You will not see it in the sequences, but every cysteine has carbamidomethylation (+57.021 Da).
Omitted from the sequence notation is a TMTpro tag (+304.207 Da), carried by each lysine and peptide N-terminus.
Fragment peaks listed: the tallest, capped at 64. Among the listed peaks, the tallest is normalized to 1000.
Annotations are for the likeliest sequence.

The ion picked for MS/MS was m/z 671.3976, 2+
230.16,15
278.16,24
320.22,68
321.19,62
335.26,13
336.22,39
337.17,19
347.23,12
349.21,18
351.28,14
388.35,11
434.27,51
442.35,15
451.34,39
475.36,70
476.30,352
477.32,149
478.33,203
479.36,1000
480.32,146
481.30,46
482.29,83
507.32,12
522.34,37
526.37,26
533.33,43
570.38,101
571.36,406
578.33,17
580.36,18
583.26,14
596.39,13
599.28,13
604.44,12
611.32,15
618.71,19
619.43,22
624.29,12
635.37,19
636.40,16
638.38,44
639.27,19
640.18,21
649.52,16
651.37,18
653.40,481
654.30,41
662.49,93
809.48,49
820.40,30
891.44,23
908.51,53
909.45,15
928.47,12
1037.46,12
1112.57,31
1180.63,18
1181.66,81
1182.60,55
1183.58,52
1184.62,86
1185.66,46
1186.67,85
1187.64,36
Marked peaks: parent-H2O²⁺ (662.49) | y6 (908.51) | y5 (809.48) | b2 (533.33) | y1 (451.34) | y2 (522.34) | b5 (820.40) | y6 13C (909.45)
Match: EVGTEAK
How sure: 90%
Monoisotopic mass: 1340.7797 Da
Matched intensity: 8%
Cleavages seen: 4 of 6
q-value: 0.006
Protein match: Proteasomal ATPase-associated factor 1 (PAAF1, Q9BRP4)
Location: 246-252
Protein's organism: Homo sapiens
Precursor neutral mass: 1340.781 Da

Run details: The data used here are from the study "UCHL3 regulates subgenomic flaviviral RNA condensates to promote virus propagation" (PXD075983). This one is from Homo sapiens. Sample details: strain: HEK293; material: streptavidin pulldown of cell lysate; extract: biotinylated proteins (BASU proximity labelling, streptavidin enrichment); mixed conditions: ZIKV sfRNA-BoxB or control RNA motif, Zika virus or mock infection. Protein cleavage by trypsin. The instrument was Q Exactive HF, and the fragmentation method was CID. Fragment m/z values are accurate only to about 0.5.